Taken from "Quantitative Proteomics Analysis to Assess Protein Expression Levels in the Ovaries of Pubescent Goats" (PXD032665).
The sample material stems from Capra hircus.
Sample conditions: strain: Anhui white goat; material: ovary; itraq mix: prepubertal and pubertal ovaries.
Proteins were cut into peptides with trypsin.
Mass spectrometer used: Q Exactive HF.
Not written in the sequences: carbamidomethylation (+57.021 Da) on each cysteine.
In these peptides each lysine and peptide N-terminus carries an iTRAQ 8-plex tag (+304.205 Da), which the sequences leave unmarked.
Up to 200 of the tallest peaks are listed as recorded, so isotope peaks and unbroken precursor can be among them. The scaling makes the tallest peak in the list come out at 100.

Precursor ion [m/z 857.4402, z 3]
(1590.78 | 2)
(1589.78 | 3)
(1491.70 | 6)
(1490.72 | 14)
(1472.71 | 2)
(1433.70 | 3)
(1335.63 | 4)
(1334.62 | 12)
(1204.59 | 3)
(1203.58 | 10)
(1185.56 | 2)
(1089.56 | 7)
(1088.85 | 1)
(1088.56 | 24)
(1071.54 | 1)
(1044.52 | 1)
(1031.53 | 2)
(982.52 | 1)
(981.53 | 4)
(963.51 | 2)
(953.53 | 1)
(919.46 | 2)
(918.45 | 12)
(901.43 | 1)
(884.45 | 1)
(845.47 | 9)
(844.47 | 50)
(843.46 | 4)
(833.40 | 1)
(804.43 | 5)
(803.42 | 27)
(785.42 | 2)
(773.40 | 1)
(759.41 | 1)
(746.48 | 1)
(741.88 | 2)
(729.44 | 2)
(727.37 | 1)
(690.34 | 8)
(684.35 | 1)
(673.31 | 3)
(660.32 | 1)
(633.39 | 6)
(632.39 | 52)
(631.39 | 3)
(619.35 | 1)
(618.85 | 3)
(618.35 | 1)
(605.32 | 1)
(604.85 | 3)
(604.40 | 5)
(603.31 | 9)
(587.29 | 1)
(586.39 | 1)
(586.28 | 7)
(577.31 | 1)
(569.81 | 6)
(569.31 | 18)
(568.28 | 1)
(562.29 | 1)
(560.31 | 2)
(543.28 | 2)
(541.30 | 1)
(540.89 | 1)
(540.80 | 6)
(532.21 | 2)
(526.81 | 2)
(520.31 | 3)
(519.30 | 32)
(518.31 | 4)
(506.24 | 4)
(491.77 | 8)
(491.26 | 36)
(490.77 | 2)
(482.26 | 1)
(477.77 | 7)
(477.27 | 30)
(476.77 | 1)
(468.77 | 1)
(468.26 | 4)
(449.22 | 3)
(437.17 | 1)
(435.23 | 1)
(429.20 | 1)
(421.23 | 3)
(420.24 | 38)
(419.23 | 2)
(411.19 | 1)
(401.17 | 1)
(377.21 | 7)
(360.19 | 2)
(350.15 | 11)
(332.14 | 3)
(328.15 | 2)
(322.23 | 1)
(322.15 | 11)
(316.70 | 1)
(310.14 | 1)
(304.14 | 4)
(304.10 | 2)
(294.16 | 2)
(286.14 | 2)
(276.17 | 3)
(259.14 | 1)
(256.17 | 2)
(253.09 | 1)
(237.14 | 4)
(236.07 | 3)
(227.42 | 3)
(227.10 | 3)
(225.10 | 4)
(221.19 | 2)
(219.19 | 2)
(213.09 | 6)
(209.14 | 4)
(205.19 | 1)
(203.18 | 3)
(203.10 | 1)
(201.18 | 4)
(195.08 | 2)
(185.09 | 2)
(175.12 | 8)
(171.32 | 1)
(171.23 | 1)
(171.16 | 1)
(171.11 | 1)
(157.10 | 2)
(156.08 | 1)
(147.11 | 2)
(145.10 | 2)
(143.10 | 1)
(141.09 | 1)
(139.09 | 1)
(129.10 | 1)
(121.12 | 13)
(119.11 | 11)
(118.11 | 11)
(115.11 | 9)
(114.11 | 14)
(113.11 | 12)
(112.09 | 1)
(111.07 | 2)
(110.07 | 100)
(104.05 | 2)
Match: DVLPDHVGVMDGIDLSPETTR (prob. 0.99)
Chemical formula: C103[13C]7H180N29[15N]O38S
Monoisotopic mass: 2569.3001 Da
Intensity explained: 82%
Protein: EPM2A interacting protein 1 (EPM2AIP1, A0A452DST6)
Protein positions: 132-152
Organism: Capra hircus
Neutral mass: 2569.299 Da
Order not fixed by the main ion series: P17-E18
Peak annotations: imm M at 104.05 | imm H at 110.07 | imm H+i at 111.07 | imm R-17 at 112.09 | reporter ion at 113.11 | reporter ion at 114.11 | reporter ion at 115.11 | reporter ion at 118.11 | reporter ion at 119.11 | reporter ion at 121.12 | VG-28 internal at 129.10 | VG internal at 157.10 | y1 at 175.12 | SP internal at 185.09 | TT internal at 203.10 | HV-28 internal at 209.14 | PD internal at 213.09 | DH-28 internal at 225.10 | PE internal at 227.10 | HV internal at 237.14 | DH internal at 253.09 | VGV internal at 256.17 | y2-17 at 259.14 | y2 at 276.17 | DGI internal at 286.14 | HVG internal at 294.16 | MDG internal at 304.10 | PET-18 internal at 310.14 | PET internal at 328.15 | PDH internal at 350.15 | y3-17 at 360.19 | y3 at 377.21 | DGID internal at 401.17 | b1 at 420.24 | PDHV internal at 449.22 | b6-18^2 at 482.26 | b6^2 at 491.26 | b6^2+i at 491.77 | b2 at 519.30 | b2+i at 520.31 | b7^2 at 540.80 | b8-18^2 at 560.31 | b8^2 at 569.31 | b8^2+i at 569.81 | y5-17 at 586.28 | y5-17+i at 587.29 | y5 at 603.31 | a3 at 604.40 | b9^2 at 618.85 | b9^2+i at 619.35 | b3 at 632.39 | b3+i at 633.39 | y6-17 at 673.31 | y6 at 690.34 | b4 at 729.44 | b11^2 at 741.88 | y7-18 at 785.42 | y7 at 803.42 | y7+i at 804.43 | b5 at 844.47 | b5+i at 845.47 | b14^2 at 884.45 | y8-17 at 901.43 | y8 at 918.45 | y8+i at 919.46 | a6 at 953.53 | b6-18 at 963.51 | b6 at 981.53 | y9 at 1031.53 | y10-17 at 1071.54 | y10 at 1088.56 | y10+i at 1089.56 | y11 at 1203.58 | y11+i at 1204.59 | y12 at 1334.62 | y12+i at 1335.63 | y13 at 1433.70 | y14-18 at 1472.71 | y14 at 1490.72 | y15 at 1589.78 | y15+i at 1590.78